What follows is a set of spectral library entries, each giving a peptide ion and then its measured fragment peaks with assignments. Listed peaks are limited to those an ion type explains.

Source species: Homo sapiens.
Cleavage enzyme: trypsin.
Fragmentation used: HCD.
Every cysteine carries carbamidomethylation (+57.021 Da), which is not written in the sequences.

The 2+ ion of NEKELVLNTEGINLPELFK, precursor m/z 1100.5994
199.11: 3% [internal-PE-CO]
216.10: 7% [a2]
226.08: 4% [b2-H2O]
227.10: 12% [internal-PE]
228.13: 3% [internal-LN]
243.13: 4% [internal-EL]
244.09: 14% [b2]
276.17: 3% [y2-H2O]
294.18: 18% [y2]
340.19: 15% [internal-LPE]
342.20: 4% [internal-ELV]
354.18: 3% [b3-H2O]
355.16: 7% [b3-NH3]
371.23: 7% [internal-KEL]
372.19: 12% [b3]
407.27: 16% [y3]
470.30: 11% [internal-KELV]
483.22: 14% [b4-H2O]
484.21: 10% [b4-NH3]
487.25: 7% [internal-PELF]
501.23: 44% [b4]
586.32: 7% [a5]
596.31: 9% [b5-H2O]
597.29: 8% [b5-NH3]
614.32: 42% [b5]
633.36: 100% [y5]
695.38: 7% [b6-H2O]
696.36: 10% [b6-NH3]
713.38: 37% [b6]
746.45: 14% [y6]
826.47: 21% [b7]
860.49: 27% [y7]
940.51: 8% [b8]
973.57: 3% [y8]
979.05: 10% [y17 2+]
979.56: 17% [y17 2+ isotope]
1030.60: 24% [y9]
1092.08: 18% [prec-NH3 2+]
1141.62: 3% [y10-H2O]
1152.59: 3% [b10-H2O]
1159.64: 17% [y10]
1170.59: 4% [b10]
1260.69: 22% [y11]
1340.71: 10% [b12]
1357.72: 10% [y12-NH3]
1374.73: 46% [y12]
1454.76: 7% [b13]
1469.80: 4% [y13-H2O]
1487.81: 61% [y13]
1488.81: 65% [y13 isotope]
1550.81: 10% [b14-NH3]
1586.90: 32% [y14]
1699.98: 20% [y15]
Probability: 0.99